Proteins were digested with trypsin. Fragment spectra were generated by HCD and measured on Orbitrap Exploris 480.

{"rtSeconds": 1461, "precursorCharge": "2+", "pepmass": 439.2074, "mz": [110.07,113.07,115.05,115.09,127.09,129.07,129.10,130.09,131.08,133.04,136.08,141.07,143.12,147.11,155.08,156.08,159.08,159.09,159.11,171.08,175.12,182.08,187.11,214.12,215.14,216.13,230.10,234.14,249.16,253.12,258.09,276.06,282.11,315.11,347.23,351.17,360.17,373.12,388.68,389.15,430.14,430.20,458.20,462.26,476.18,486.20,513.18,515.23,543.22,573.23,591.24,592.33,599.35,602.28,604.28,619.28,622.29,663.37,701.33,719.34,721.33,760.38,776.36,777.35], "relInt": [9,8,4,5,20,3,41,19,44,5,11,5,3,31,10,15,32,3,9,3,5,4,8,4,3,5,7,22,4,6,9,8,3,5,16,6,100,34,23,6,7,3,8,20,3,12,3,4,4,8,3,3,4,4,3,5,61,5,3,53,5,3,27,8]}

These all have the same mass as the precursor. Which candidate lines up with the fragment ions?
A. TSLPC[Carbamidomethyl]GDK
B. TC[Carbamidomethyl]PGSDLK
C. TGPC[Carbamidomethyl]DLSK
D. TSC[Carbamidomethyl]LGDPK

C - TGPC[Carbamidomethyl]DLSK. Tally of matched b and y ions: 3 for A, 4 for B, 10 for C and 3 for D.

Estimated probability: 0.99
Explained peaks: 147.11 is y1+, 234.14 is y2+, 347.23 is y3+, 462.26 is y4+, 622.29 is y5+, 719.34 is y6+, 360.17 is y6++, 776.36 is y7+, 388.68 is y7++, 159.08 is b2+, 129.10 is y1-H2O+, 130.09 is y1-NH3+, 216.13 is y2-H2O+, 604.28 is y5-H2O+, 701.33 is y6-H2O+, 351.17 is y6-H2O++, 141.07 is b2-H2O+, 513.18 is b5-H2O+, 131.08 is a2+, 430.20 is precursor-H2O++, 127.09 is internal GP-CO, 155.08 is internal GP, 230.10 is internal PC[Carbamidomethyl]-CO, 258.09 is internal PC[Carbamidomethyl], 276.06 is internal C[Carbamidomethyl]D, 315.11 is internal GPC[Carbamidomethyl], 373.12 is internal PC[Carbamidomethyl]D, 389.15 is internal C[Carbamidomethyl]DL, 430.14 is internal GPC[Carbamidomethyl]D, 476.18 is internal C[Carbamidomethyl]DLS, 486.20 is internal PC[Carbamidomethyl]DL, 573.23 is internal PC[Carbamidomethyl]DLS, 133.04 is imm(C(cam))